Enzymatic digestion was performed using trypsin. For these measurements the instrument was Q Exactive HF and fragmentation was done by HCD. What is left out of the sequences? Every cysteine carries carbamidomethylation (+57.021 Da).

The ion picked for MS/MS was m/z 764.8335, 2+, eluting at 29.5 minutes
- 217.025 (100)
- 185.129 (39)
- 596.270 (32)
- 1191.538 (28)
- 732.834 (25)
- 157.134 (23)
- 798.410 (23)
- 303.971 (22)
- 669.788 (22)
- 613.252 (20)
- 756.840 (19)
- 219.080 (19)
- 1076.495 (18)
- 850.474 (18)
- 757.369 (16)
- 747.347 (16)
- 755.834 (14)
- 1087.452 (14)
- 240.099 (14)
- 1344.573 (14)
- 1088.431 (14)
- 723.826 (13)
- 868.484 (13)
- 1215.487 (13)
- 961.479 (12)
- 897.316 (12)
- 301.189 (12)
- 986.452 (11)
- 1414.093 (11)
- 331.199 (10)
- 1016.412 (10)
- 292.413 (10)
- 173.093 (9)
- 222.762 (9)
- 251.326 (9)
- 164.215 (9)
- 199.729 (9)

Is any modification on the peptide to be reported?
Affirmative: oxidation on M11.

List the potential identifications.
LAEQAERYDDM[Oxidation]AT
ID confidence: 99%

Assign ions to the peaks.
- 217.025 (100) ?
- 185.129 (39) b2
- 596.270 (32) b10(2+)
- 1191.538 (28) b10
- 732.834 (25) precursor-64(2+)
- 157.134 (23) a2
- 798.410 (23) b7
- 303.971 (22) ?
- 669.788 (22) b11(2+)
- 613.252 (20) ?
- 756.840 (19) ?
- 219.080 (19) ?
- 1076.495 (18) b9
- 850.474 (18) ?
- 757.369 (16) ?
- 747.347 (16) ?
- 755.834 (14) precursor-18(2+)
- 1087.452 (14) y9
- 240.099 (14) ?
- 1344.573 (14) ?
- 1088.431 (14) ?
- 723.826 (13) ?
- 868.484 (13) ?
- 1215.487 (13) y10
- 961.479 (12) b8
- 897.316 (12) ?
- 301.189 (12) ?
- 986.452 (11) ?
- 1414.093 (11) ?
- 331.199 (10) ?
- 1016.412 (10) y8
- 292.413 (10) ?
- 173.093 (9) y2-18
- 222.762 (9) ?
- 251.326 (9) ?
- 164.215 (9) ?
- 199.729 (9) ?

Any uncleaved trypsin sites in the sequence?
1 missed, following R7.

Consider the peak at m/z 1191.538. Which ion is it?
m/z 1191.538 is b10: the first 10 residues (LAEQAERYDD), charge 1+.

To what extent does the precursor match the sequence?
Error +0.9 ppm vs. calculated m/z 764.8328.

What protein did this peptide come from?
14-3-3 protein theta (YWHAQ, Q3SZI4), residues 12 to 24.